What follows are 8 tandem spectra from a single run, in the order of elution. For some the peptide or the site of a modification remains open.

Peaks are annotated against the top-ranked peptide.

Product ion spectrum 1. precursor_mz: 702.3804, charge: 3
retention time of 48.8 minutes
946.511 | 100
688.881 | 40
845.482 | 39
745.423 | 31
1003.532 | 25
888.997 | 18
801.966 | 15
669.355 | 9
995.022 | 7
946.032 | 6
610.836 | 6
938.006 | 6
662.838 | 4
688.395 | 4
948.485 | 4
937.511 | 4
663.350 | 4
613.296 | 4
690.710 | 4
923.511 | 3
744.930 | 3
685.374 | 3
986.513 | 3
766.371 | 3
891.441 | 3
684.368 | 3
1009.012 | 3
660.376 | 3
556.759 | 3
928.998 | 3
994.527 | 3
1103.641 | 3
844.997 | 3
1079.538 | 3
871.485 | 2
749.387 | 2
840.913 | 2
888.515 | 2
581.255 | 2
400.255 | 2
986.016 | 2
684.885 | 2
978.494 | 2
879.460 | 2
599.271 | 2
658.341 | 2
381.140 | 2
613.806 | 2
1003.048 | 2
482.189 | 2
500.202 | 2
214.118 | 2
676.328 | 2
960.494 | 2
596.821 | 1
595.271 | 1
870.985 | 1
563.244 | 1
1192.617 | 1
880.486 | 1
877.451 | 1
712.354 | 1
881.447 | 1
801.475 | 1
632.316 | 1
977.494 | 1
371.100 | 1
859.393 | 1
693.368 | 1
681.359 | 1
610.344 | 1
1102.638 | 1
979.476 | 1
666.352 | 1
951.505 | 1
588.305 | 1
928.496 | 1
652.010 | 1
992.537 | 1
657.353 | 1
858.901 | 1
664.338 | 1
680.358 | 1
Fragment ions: {"y4": 400.255, "y11²⁺": 610.836, "y12²⁺ +V": 660.376, "y13²⁺ +G": 688.881, "y14²⁺ +I": 745.423, "y15²⁺ +L": 801.966, "y16²⁺ +S": 845.482, "y17²⁺ +S": 888.997, "y18²⁺ +N(deam)": 946.511, "y19²⁺ +N": 1003.532, "y19³⁺": 669.355, "b2 +VN": 214.118, "y17-NH3²⁺": 880.486, "y18-H2O²⁺": 937.511, "y18-NH3²⁺": 938.006, "y19-H2O²⁺": 994.527, "y19-NH3²⁺": 995.022, "b6-NH3": 599.271, "b7-NH3": 712.354}
Top hit: VNN(deam)SSLIGVGYTQ(deam)TLRPGVK
Reliability: confident, 98%
Intensity explained: 70%
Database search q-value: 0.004
Protein: Non-selective voltage-gated ion channel VDAC2 (VDAC2, P45880)
Protein positions: 248-267
Taxon: Homo sapiens
Order not shown by the fragments: G10-R16, P17-K20

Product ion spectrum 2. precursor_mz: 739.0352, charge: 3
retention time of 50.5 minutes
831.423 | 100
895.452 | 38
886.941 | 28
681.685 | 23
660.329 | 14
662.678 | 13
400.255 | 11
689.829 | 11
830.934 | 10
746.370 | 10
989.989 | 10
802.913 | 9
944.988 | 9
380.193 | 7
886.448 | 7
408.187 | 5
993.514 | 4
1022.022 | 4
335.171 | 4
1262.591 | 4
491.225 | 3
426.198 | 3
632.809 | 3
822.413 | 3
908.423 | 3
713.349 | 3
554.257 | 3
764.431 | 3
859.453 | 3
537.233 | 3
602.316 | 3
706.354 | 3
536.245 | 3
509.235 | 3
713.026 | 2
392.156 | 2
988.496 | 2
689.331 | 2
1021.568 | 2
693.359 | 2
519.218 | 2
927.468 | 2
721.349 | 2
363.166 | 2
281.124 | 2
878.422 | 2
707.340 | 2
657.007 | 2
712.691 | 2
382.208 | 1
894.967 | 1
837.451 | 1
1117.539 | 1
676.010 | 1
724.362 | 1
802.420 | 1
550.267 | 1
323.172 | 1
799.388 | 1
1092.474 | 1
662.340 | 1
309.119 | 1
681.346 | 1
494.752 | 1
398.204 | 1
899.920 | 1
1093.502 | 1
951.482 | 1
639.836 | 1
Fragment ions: {"y4": 400.255, "y6 +SN(deam)": 602.316, "y8 +KE": 859.453, "y9 +Q(deam)": 988.496, "y9²⁺": 494.752, "y10 +E": 1117.539, "y11²⁺ +F": 632.809, "y12²⁺ +N": 689.829, "y13²⁺ +I": 746.370, "y14²⁺ +I": 802.913, "y15²⁺ +G": 831.423, "y16²⁺ +Q": 895.452, "y17²⁺ +V": 944.988, "y18²⁺ +P": 993.514, "y18³⁺": 662.678, "y19²⁺ +G": 1022.022, "y19³⁺": 681.685, "b5": 426.198, "b6 +Q": 554.257, "b8 +GI": 724.362, "b9 +I": 837.451, "b10 +N": 951.482, "b17²⁺": 908.423, "y7-H2O": 713.349, "y10-H2O²⁺": 550.267, "y15-H2O²⁺": 822.413, "y16-H2O²⁺": 886.448, "y16-NH3²⁺": 886.941, "b4-H2O": 309.119, "b5-H2O": 408.187, "b6-H2O": 536.245, "b6-NH3": 537.233, "b8-H2O": 706.354, "b8-NH3": 707.340, "b17-NH3²⁺": 899.920, "a5": 398.204, "internal-GPVQ": 382.208}
Top hit: GDGPVQGIINFEQ(deam)KESN(deam)GPVK
Reliability: confident, 99%
Intensity explained: 77%
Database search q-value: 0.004
Protein: Superoxide dismutase [Cu-Zn] (SOD1, P00441)
Protein positions: 11-31
Taxon: Homo sapiens
Order not shown by the fragments: G1-D2, K14-E15, S16-N17, G18-K21

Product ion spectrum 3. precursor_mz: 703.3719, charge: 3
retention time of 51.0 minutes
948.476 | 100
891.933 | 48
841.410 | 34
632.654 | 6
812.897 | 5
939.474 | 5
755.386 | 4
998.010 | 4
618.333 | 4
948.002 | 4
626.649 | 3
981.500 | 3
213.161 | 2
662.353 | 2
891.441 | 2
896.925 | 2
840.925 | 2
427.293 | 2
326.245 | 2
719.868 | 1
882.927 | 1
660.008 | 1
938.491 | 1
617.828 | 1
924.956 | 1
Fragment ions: {"y12²⁺": 662.353, "y13²⁺ +D": 719.868, "y14²⁺ +A": 755.386, "y15²⁺ +D": 812.897, "y16²⁺ +G": 841.410, "y17²⁺ +T": 891.933, "y18²⁺ +I": 948.476, "y18³⁺": 632.654, "y19²⁺ +V": 998.010, "b2 +IV": 213.161, "b3 +I": 326.245, "b4 +T": 427.293, "b18²⁺": 924.956, "b19²⁺ +I": 981.500, "y17-H2O²⁺": 882.927, "y18-H2O²⁺": 939.474}
Top hit: IVITGDADIDHDQ(deam)ALAQAIK
Reliability: possible, 45%
Competing matches: IVITGDADIDHDQALAQ(deam)AIK (possible, 45%)
Protein: Band 4.1-like protein 3 (EPB41L3, Q9Y2J2)
Protein positions: 1039-1058
Taxon: Homo sapiens

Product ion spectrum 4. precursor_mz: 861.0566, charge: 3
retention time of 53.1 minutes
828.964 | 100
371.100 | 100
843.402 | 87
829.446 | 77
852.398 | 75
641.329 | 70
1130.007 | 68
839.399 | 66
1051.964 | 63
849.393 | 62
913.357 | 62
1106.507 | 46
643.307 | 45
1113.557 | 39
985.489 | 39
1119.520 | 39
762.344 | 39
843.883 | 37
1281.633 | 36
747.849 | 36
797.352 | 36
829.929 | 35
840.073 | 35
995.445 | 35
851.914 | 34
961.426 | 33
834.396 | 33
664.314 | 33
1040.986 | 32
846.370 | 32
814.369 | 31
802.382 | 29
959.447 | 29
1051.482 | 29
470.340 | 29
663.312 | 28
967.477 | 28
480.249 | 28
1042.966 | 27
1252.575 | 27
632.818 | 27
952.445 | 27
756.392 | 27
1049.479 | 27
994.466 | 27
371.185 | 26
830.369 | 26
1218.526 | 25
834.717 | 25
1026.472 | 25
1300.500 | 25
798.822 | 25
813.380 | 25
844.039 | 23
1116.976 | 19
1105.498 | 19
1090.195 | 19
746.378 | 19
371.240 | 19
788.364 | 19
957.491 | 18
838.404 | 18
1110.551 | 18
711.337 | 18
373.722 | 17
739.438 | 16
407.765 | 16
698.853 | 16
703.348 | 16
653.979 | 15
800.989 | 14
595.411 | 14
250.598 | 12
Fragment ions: {"y4": 480.249, "y5 +Y": 643.307, "y6 +L": 756.392, "y8 +QT": 985.489, "y9 +Q": 1113.557, "y11 +PA": 1281.633, "y11²⁺": 641.329, "b8": 913.357, "b11 +WSN": 1300.500, "b14²⁺ +PAQ": 798.822, "y8-H2O": 967.477, "y11-NH3²⁺": 632.818, "b17-NH3²⁺": 961.426, "b18-NH3²⁺": 1042.966}
Top hit: DHEDSSLQ(deam)WSNPAQQTLYFGEK
Reliability: likely, 75%
Competing matches: another sequence or form (unlikely, 25%)

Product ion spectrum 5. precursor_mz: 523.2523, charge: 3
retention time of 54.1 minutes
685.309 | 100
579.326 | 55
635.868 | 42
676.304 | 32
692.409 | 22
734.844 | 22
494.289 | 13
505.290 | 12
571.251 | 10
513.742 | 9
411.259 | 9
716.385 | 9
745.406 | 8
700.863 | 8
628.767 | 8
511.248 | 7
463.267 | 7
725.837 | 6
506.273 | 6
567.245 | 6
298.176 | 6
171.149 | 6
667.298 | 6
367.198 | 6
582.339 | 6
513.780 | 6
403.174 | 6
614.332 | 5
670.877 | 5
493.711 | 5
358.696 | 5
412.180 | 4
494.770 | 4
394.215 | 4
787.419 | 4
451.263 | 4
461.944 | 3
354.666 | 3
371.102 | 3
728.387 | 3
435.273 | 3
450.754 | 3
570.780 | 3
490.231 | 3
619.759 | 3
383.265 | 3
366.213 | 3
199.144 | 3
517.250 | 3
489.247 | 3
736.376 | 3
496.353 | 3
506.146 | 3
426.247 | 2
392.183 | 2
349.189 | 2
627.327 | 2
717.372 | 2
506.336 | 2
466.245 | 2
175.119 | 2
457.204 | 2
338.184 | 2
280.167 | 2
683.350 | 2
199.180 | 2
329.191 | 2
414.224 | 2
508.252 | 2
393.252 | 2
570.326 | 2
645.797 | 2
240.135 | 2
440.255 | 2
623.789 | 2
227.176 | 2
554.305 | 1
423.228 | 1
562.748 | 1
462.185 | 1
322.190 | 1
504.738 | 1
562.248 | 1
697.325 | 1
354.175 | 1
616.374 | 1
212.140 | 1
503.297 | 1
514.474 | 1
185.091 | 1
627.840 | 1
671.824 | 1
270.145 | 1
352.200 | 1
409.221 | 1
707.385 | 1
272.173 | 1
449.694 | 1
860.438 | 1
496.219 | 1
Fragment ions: {"y1 +R": 175.119, "y2 +F": 322.190, "y3 +L": 435.273, "y4 +F": 582.339, "y5 +Y": 745.406, "y6 +D": 860.438, "y7²⁺ +K": 494.770, "y8²⁺ +D(ca)": 571.251, "y9²⁺ +D": 628.767, "y10²⁺ +L": 685.309, "y11²⁺ +V": 734.844, "y11³⁺": 490.231, "b2 +VV": 199.144, "b6²⁺": 354.666, "b7²⁺ +D": 412.180, "b8²⁺ +Y": 493.711, "b9²⁺ +F": 567.245, "b10²⁺ +L": 623.789, "b11²⁺ +F": 697.325, "y8-H2O²⁺": 562.248, "y9-H2O²⁺": 619.759, "y10-H2O²⁺": 676.304, "y11-H2O²⁺": 725.837, "b7-H2O²⁺": 403.174, "a2": 171.149, "prec-H2O³⁺": 517.250, "y8-H2O²⁺ 13C": 562.748}
Top hit: VVLDDKDYFLFR plus a calcium ion in place of two protons (+37.947 Da), site not determined
Reliability: probable, 90%
Protein: 10 kDa heat shock protein, mitochondrial (HSPE1, P61604)
Protein positions: 81-92
Taxon: Homo sapiens

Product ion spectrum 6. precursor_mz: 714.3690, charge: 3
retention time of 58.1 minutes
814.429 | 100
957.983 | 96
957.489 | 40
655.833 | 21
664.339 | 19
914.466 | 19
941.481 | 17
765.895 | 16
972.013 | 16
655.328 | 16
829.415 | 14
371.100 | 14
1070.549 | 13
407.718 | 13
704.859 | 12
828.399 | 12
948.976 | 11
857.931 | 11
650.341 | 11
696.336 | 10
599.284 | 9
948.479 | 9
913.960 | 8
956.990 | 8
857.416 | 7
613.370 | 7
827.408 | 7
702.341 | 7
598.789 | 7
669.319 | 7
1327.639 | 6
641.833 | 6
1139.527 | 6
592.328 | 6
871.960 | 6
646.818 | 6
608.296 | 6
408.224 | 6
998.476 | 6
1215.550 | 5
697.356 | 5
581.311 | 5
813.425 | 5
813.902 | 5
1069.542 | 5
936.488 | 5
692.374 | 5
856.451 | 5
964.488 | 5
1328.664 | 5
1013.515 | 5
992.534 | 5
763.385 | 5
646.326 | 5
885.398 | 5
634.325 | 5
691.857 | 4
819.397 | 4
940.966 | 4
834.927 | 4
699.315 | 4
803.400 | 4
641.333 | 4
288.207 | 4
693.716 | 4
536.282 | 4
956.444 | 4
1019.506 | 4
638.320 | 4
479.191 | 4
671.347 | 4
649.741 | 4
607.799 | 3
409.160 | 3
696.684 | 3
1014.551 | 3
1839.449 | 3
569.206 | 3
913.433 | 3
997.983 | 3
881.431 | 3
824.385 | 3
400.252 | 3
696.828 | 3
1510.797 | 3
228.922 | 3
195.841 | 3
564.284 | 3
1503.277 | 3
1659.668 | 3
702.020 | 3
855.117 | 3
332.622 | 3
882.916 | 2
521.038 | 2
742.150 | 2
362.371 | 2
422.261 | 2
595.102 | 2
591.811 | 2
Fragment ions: {"y7": 814.429, "y7²⁺": 407.718, "y9 +SL": 1014.551, "y15²⁺": 813.902, "y16²⁺ +S": 857.416, "y17²⁺ +L": 913.960, "y18²⁺ +S": 957.489, "b11²⁺": 564.284, "b12²⁺ +S": 607.799, "b13 +L": 1327.639, "b13²⁺": 664.339, "b18²⁺": 940.966, "b19²⁺ +N": 997.983, "y18-H2O²⁺": 948.479, "y18-NH3²⁺": 948.976, "b12-H2O²⁺": 598.789, "b12-NH3²⁺": 599.284, "b13-H2O²⁺": 655.328, "b13-NH3²⁺": 655.833, "b17-NH3²⁺": 882.916, "b19²⁺ 13C": 998.476}
Top hit: NLSLSGHVGFDSLPDQ(deam)LVNK
Reliability: unlikely, 30%
Competing matches: NLSLSGHVGFDSLPDQLVN(deam)K (unlikely, 20%); another sequence or form (possible, 50%)

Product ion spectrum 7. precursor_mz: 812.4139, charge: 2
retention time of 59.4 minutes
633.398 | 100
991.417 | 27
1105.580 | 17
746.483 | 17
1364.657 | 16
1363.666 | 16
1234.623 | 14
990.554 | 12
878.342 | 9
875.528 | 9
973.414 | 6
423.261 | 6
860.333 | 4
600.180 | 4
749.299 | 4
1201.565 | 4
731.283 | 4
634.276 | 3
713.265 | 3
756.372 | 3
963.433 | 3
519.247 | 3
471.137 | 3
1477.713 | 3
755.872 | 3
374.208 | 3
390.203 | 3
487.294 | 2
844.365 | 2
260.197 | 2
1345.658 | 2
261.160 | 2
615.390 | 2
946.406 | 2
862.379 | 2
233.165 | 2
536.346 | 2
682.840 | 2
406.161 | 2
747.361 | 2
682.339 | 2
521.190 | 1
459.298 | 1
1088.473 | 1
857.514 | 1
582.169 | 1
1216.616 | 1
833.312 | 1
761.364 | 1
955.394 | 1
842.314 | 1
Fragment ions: {"y2 +LK": 260.197, "y3 +Y": 423.261, "y4 +L": 536.346, "y5 +P": 633.398, "y6 +I": 746.483, "y7 +E": 875.528, "y8 +D": 990.554, "y9 +D": 1105.580, "y10 +E": 1234.623, "y11 +Q(deam)": 1363.666, "y11²⁺": 682.339, "y12²⁺ +F": 755.872, "b2 +LF": 261.160, "b3 +Q(deam)": 390.203, "b4 +E": 519.247, "b5 +D": 634.276, "b6 +D": 749.299, "b7 +E": 878.342, "b9 +IP": 1088.473, "b10 +L": 1201.565, "b12 +YL": 1477.713, "y7-H2O": 857.514, "y10-H2O": 1216.616, "y11-H2O": 1345.658, "y12-NH3²⁺": 747.361, "b7-H2O": 860.333, "b8-H2O": 973.414, "a2": 233.165, "internal-PLY": 374.208, "internal-FQ(deam)E": 406.161, "internal-IPLY": 487.294, "internal-FQ(deam)ED": 521.190, "y11²⁺ 13C": 682.840, "y12²⁺ 13C": 756.372}
Top hit: LFQ(deam)EDDEIPLYLK
Reliability: confident, 99%
Intensity explained: 78%
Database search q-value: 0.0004
Protein: Cytochrome c oxidase subunit 7A2, mitochondrial (COX7A2, P14406)
Protein positions: 34-46
Taxon: Homo sapiens
Order not shown by the fragments: none

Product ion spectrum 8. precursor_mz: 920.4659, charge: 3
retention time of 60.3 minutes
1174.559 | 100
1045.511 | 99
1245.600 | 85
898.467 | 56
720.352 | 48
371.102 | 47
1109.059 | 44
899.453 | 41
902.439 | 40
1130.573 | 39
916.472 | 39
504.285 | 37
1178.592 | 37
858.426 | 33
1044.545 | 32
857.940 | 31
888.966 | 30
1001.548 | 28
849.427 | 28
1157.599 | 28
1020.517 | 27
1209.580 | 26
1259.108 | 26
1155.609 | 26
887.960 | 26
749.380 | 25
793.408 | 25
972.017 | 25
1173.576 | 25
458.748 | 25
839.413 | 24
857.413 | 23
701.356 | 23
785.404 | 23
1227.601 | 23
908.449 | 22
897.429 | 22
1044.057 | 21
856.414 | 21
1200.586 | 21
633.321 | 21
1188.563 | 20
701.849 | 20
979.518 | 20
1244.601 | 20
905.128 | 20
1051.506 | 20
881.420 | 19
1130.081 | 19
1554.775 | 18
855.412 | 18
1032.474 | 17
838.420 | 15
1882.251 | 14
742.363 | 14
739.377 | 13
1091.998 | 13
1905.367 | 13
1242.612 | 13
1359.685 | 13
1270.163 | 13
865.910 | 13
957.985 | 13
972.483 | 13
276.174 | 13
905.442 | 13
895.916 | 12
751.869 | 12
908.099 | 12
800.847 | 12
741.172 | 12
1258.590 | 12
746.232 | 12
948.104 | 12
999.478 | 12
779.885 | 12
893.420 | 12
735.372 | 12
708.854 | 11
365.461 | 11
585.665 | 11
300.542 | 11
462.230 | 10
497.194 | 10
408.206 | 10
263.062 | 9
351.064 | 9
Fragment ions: {"y4": 504.285, "y5 +E": 633.321, "y6 +S": 720.352, "y8 +PV": 916.472, "y8²⁺": 458.748, "y9 +Q(deam)": 1045.511, "y10 +E": 1174.559, "y11 +A": 1245.600, "b10": 1173.576, "b12²⁺ +DL": 701.356, "b14²⁺ +IA": 793.408, "b15²⁺ +E": 857.940, "b18²⁺ +Q(deam)PV": 1020.517, "b22²⁺": 1242.612, "y8-H2O": 898.467, "y8-NH3": 899.453, "y11-H2O": 1227.601, "y21-H2O²⁺": 1178.592, "b13-NH3²⁺": 749.380, "b15-NH3²⁺": 849.427}
Top hit: QKEVNENFAIDLIAEQ(deam)PVSEVETR
Reliability: probable, 90%
Intensity explained: 39%
Protein: NADH dehydrogenase [ubiquinone] iron-sulfur protein 6, mitochondrial (NDUFS6, O75380)
Protein positions: 60-83
Taxon: Homo sapiens
Order not shown by the fragments: Q1-I10, D11-L12, P17-V18, V21-E22, T23-R24

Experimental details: Species of origin: Homo sapiens. Sample details: material: cerebral cortex; time: adult. Enzyme: trypsin. Recorded with CID fragmentation (instrument: LTQ Orbitrap Velos).